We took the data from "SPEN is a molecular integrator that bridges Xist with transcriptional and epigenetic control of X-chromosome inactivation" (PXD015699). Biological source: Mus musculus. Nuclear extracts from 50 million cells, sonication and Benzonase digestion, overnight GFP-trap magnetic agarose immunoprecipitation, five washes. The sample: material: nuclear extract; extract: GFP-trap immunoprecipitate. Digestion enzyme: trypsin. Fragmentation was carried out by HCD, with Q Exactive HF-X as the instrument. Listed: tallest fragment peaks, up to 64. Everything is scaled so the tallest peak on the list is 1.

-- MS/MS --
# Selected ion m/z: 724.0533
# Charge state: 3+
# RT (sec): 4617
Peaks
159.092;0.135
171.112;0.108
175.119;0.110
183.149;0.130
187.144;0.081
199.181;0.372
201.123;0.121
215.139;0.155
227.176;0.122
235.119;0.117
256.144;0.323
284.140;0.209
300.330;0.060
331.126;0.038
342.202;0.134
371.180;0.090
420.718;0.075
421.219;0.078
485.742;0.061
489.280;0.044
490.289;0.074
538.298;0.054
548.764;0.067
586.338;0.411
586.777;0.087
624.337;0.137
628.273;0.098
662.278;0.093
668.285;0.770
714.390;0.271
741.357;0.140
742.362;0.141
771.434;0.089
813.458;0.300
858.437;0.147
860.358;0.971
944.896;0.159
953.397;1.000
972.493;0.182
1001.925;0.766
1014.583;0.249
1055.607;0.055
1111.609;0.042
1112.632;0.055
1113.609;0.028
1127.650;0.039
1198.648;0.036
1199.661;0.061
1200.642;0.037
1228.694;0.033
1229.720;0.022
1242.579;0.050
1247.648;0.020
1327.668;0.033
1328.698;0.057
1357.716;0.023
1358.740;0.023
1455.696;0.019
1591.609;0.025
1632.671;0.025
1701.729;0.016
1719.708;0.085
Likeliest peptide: LLDINDEETLPKLADTLEK - 90%
Molecular formula: C95H160N22O35
Calculated monoisotopic mass: 2169.1416 Da
Mass error: -1.6 ppm
Share of listed intensity explained: 13%
Bond coverage: 5 of 18
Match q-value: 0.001
Protein's organism: Mus musculus
Neutral mass: 2169.138 Da
Residues whose order the peaks leave open: N5-L10, P11-D15, T16-K19
Assigned peaks:
490.289 → y4
1014.583 → y9
858.437 → y15(2+)
972.493 → y17(2+)
227.176 → b2
342.202 → b3
199.181 → a2